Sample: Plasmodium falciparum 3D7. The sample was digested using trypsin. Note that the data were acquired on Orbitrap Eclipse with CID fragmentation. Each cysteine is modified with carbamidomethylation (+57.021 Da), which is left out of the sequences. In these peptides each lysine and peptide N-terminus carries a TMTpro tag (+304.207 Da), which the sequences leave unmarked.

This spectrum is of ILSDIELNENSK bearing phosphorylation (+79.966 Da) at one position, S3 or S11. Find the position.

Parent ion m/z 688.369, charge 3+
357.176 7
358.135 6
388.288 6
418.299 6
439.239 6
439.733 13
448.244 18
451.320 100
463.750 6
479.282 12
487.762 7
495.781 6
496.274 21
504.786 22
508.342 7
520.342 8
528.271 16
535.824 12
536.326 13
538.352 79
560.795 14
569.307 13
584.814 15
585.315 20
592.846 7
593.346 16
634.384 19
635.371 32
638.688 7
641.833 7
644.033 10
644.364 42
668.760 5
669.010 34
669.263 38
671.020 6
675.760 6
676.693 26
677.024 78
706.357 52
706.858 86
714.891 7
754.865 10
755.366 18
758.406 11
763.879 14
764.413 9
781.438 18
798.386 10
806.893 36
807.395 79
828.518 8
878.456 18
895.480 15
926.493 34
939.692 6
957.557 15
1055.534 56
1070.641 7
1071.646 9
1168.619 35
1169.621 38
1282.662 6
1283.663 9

site: S3 | peptide: ILS(ph)DIELNENSK. There is a fit between y2+ at 538.352, b6+ at 1055.534 and b7+ at 1168.619 and S3, and none between y2+ at 538.352, b6+ at 1055.534 and b7+ at 1168.619 and S11.

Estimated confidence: 0.99
Peaks accounted for:
- ELN internal, 357.176
- NEN internal, 358.135
- b1+, 418.299
- y5-H2O++, 439.239
- y5-NH3++, 439.733
- y5++, 448.244
- y1+, 451.320
- y6-H2O++, 495.781
- y6-NH3++, 496.274
- y6++, 504.786
- y2-H2O+, 520.342
- y2+, 538.352
- y7-NH3++, 560.795
- y7++, 569.307
- y3-H2O+, 634.384
- y3-NH3+, 635.371
- y4-NH3+, 764.413
- y4+, 781.438
- b5-H3PO4+, 828.518
- y5-NH3+, 878.456
- y5+, 895.480
- b5+, 926.493
- b6-H3PO4+, 957.557
- b6+, 1055.534
- b7-H3PO4+, 1070.641
- b7-H3PO4+ isotope, 1071.646
- b7+, 1168.619
- b7+ isotope, 1169.621
- b8+, 1282.662
- b8+ isotope, 1283.663